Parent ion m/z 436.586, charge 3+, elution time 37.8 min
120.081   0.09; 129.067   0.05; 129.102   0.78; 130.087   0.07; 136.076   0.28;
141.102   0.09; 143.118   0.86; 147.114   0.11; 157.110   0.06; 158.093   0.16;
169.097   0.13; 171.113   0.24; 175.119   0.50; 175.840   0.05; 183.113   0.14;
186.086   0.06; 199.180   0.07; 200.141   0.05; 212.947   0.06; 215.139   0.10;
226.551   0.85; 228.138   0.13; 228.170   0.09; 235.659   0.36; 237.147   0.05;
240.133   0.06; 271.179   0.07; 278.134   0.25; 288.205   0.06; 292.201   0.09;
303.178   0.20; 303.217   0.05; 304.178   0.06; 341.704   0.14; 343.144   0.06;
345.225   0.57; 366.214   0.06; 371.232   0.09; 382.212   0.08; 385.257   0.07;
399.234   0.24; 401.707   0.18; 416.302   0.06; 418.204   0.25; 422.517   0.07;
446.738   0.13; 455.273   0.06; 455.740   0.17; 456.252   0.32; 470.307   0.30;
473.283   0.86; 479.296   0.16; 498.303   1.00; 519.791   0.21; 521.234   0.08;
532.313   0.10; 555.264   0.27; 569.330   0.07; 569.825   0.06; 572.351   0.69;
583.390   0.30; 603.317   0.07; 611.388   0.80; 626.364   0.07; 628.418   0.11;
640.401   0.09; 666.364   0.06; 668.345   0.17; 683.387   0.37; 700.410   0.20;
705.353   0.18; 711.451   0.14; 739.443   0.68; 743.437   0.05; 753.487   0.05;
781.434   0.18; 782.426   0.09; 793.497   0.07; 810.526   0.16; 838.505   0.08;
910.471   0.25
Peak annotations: [(175.119, "y1+ +R"), (303.178, "y3+ +AG"), (418.204, "y4+ +D"), (555.264, "y5+ +H"), (278.134, "y5++"), (668.345, "y6+ +I"), (781.434, "y7+ +I"), (910.471, "y8+ +E"), (455.740, "y8++"), (519.791, "y9++ +K"), (569.330, "y10++ +V"), (171.113, "b2+ +GI"), (640.401, "b6+"), (753.487, "b7+ +I"), (157.110, "y1-H2O+"), (158.093, "y1-NH3+"), (382.212, "y7-H2O++"), (446.738, "y8-H2O++"), (143.118, "a2+")]
Top hit: GIVKEIIHDAGR, secure, 99%
Mods: none | Elemental formula: C57H98N18O17 | Theoretical neutral mass: 1306.7357 Da | Backbone bonds with an ion: 9 of 11 | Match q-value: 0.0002 | Precursor neutral mass: 1306.736 Da

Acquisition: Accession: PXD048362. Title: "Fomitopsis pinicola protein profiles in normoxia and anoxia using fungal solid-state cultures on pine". Taxon: Fomitopsis pinicola. The sample was digested using trypsin. MS instrument: Orbitrap Exploris 480.